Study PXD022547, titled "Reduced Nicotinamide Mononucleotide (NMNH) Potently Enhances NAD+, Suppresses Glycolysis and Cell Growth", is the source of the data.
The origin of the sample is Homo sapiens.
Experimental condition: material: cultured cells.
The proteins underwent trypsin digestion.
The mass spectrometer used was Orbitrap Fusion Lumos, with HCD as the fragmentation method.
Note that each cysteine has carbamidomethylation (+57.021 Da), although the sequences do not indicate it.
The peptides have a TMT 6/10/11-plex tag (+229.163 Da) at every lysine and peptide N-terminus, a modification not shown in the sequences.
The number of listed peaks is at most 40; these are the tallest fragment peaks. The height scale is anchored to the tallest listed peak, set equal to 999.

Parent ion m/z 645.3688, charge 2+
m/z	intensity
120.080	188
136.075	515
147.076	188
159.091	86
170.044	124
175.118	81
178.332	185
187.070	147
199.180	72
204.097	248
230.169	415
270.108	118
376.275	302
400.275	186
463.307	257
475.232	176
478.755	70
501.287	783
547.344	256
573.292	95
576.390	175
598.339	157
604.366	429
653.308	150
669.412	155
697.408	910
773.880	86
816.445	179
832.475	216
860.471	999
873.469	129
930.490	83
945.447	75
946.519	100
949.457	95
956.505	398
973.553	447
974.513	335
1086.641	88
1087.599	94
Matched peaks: 147.08 is y1 +Q | 204.10 is y2 +G | 501.29 is b3 +VGD | 598.34 is b4 +P | 697.41 is b5 +V | 860.47 is b6 +Y | 973.55 is b7 +L | 1086.64 is b8 +L | 187.07 is y2-NH3 | 669.41 is a5 | 832.48 is a6 | 270.11 is int(GDP) | 136.08 is imm(Y) | 230.17 is intact tag
Suggested sequence: VGDPVYLLGQ, high, 99%
PTMs: only the fixed ones
Chemical formula: C57[13C]4H97N12[15N]O17
Calculated mass: 1288.7230 Da
Precursor error: +0.0 ppm
Share of listed intensity explained: 55%
Cleavages seen: 7 of 9
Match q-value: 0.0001
Source protein: Mitochondrial amidoxime-reducing component 1 (MTARC1, Q5VT66)
Protein positions: 328-337
Taxon: Homo sapiens
Stretches of unproven order: V1-D3